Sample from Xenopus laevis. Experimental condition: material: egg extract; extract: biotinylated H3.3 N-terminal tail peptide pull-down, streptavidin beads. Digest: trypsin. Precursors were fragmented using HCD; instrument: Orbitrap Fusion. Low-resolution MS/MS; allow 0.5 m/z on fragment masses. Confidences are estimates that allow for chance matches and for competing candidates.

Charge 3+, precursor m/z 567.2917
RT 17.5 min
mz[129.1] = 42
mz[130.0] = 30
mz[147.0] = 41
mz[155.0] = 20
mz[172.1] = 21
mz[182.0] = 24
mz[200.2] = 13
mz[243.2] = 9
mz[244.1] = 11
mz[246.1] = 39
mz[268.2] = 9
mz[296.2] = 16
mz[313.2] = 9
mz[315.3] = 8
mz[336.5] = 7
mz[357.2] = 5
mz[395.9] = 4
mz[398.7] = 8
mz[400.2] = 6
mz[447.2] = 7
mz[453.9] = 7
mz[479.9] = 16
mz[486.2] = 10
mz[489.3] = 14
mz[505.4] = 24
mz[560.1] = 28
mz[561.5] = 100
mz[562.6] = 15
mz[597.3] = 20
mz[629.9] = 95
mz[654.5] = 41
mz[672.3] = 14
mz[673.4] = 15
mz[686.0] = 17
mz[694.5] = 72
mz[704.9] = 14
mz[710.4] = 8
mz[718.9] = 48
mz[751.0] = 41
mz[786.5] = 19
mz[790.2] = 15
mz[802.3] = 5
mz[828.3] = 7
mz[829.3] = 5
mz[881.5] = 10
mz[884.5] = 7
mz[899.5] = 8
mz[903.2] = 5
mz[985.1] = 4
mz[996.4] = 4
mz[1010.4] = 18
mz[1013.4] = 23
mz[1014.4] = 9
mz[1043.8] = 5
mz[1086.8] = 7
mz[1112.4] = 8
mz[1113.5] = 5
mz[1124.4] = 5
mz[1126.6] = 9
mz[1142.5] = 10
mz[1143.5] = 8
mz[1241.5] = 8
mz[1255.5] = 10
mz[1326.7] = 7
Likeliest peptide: QALEGERNELANEVK
Match probability: 0.99
Other contenders: n/a
Molecular formula: C70H118N22O27; Theoretical neutral mass: 1698.8537 Da; Mass error: -0.2 ppm; Share of listed intensity explained: 65%; Backbone bonds with an ion: 10 of 14; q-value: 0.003; Neutral mass: 1698.853 Da
Annotation:
147.0: y1
246.1: y2
489.3: y4
560.1: y5
673.4: y6
802.3: y7
629.9: y11 2+
694.5: y12 2+
751.0: y13 2+
786.5: y14 2+
200.2: b2
313.2: b3
129.1: y1-H2O
357.2: y3-H2O
899.5: y8-NH3
1241.5: y11-NH3
182.0: b2-H2O
296.2: b3-NH3
505.4: b9-H2O 2+
597.3: b11-H2O 2+
654.5: b12-H2O 2+
718.9: b13-H2O 2+
172.1: a2
561.5: parent-H2O 3+